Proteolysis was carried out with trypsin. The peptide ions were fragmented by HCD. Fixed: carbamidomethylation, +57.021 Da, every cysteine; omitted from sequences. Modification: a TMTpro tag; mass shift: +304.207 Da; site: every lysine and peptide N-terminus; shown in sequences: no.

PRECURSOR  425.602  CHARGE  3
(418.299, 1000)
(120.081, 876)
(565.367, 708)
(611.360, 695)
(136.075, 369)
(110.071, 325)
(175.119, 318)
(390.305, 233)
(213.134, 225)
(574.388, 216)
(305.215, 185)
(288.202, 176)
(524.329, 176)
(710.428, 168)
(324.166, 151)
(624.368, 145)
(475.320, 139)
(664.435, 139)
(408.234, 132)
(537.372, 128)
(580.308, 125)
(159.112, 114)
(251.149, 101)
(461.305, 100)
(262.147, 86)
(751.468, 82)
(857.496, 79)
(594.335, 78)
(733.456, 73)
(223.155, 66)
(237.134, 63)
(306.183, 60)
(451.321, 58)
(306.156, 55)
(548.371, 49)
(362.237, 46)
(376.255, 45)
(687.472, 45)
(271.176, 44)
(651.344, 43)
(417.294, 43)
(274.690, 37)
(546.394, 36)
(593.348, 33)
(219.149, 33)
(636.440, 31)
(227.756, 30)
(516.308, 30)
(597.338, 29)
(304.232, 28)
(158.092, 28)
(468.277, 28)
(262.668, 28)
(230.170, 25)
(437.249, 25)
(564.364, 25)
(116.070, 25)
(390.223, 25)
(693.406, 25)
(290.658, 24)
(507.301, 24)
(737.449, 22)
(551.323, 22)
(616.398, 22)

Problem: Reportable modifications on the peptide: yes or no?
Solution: No modifications to list.

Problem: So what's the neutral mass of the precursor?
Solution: It is 1273.784 Da, since (m/z − 1.00728) × 3 gives that value.

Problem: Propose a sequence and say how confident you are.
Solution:
1. LFVSVHLR 0.99

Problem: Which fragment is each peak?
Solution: 110.071 [imm H] | 120.081 [imm F] | 158.092 [y1-NH3] | 175.119 [y1] | 213.134 [y3++] | 223.155 [internal HL-CO] | 237.134 [internal VH] | 251.149 [internal HL] | 262.668 [y4++] | 271.176 [y2-NH3] | 288.202 [y2] | 305.215 [whole tag] | 306.156 [internal SVH-H2O] | 306.183 [y5++] | 324.166 [internal SVH] | 390.305 [a1] | 408.234 [y3-NH3] | 418.299 [b1] | 437.249 [internal SVHL] | 507.301 [y4-NH3] | 524.329 [y4] | 537.372 [a2] | 565.367 [b2] | 593.348 [y5-H2O] | 594.335 [y5-NH3] | 611.360 [y5] | 636.440 [a3] | 664.435 [b3] | 693.406 [y6-NH3] | 710.428 [y6] | 733.456 [b4-H2O] | 751.468 [b4] | 857.496 [y7]

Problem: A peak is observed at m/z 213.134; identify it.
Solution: m/z 213.134 is due to y3++, that is, the last 3 residues (HLR), charge 2+.

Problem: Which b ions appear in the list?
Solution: b1, b2, b3 and b4.

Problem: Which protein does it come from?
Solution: Exportin-6 (XPO6, Q96QU8), residues 377 to 384.

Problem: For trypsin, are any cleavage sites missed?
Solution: None.